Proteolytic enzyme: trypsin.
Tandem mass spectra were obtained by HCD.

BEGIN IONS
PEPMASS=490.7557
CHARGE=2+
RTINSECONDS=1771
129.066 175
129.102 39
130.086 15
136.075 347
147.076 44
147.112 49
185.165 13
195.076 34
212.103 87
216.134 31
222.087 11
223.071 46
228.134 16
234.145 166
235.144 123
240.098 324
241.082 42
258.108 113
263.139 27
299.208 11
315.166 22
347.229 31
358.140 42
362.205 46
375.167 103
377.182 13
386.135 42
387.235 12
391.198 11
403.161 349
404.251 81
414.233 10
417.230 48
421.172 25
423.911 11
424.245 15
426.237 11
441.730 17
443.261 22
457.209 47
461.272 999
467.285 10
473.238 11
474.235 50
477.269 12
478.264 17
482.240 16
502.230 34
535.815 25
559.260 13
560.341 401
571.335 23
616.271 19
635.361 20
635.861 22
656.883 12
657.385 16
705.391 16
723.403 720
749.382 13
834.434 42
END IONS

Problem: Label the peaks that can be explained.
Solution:
mz,ion
147.11,y1 +K
234.15,y2 +S
347.23,y3 +L
404.25,y4 +G
461.27,y5 +G
560.34,y6 +V
723.40,y7 +Y
362.21,y7^2+
426.24,y8^2+ +Q
258.11,b2 +EQ
421.17,b3 +Y
129.10,y1-H2O
130.09,y1-NH3
216.13,y2-H2O
443.26,y5-H2O
705.39,y7-H2O
834.43,y8-NH3
417.23,y8-H2O^2+
240.10,b2-H2O
241.08,b2-NH3
403.16,b3-H2O
502.23,b4-H2O
616.27,b6-H2O
482.24,precursor-NH3^2+
228.13,internal-GGL
235.14,internal-YV-CO
263.14,internal-YV
315.17,internal-GGLS
377.18,internal-YVGG
391.20,internal-QYV
136.08,immonium Y

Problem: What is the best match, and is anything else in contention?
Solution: EQYVGGLSK
Reliability: 0.99

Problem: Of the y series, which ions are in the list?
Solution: y1, y2, y3, y4, y5, y6, y7 and y8.

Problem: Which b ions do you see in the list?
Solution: b2 and b3.